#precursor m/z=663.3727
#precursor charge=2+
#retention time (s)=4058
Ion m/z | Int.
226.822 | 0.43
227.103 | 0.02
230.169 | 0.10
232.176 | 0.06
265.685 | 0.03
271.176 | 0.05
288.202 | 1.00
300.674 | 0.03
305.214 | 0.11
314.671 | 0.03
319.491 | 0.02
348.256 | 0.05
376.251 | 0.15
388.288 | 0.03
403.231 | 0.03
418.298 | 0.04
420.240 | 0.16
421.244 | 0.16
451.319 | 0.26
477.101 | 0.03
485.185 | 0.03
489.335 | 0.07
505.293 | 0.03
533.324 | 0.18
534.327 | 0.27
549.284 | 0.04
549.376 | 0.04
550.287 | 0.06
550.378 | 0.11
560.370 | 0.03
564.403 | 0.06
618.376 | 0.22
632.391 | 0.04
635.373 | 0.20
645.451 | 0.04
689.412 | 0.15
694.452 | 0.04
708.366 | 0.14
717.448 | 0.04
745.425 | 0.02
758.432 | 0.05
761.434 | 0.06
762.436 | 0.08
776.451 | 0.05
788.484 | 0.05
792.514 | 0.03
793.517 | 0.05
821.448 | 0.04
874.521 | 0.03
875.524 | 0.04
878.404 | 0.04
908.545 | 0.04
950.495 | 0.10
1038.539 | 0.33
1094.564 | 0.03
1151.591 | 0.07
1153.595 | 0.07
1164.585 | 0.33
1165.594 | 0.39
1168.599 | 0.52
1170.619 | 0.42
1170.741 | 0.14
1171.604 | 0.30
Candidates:
#1 [+304.2071]-AIEASFDIR (confidence 99%)
Molecular formula: C53[13C]7H97N13[15N]2O18; Calculated mass: 1324.7312 Da; Explained intensity: 32%; Backbone bonds with an ion: 7 of 8; Order not shown by the fragments: I8-R9
Identified fragments:
271.176 → y2-17
288.202 → y2
305.214 → whole tag
348.256 → a1
376.251 → b1
403.231 → y3
489.335 → b2
618.376 → b3
689.412 → b4
708.366 → y6
758.432 → b5-18
776.451 → b5
950.495 → y8
1038.539 → b7

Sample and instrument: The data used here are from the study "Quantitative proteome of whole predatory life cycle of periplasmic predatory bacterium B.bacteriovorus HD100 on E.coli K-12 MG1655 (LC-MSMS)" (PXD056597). The sample was taken from Bdellovibrio bacteriovorus HD100. The sample: strain: HD100 and K-12 MG1655; material: cell pellet; genotype: wild type; medium: Ca/HEPES buffer. Cleavage enzyme: trypsin. Acquisition instrument: Orbitrap Fusion Lumos.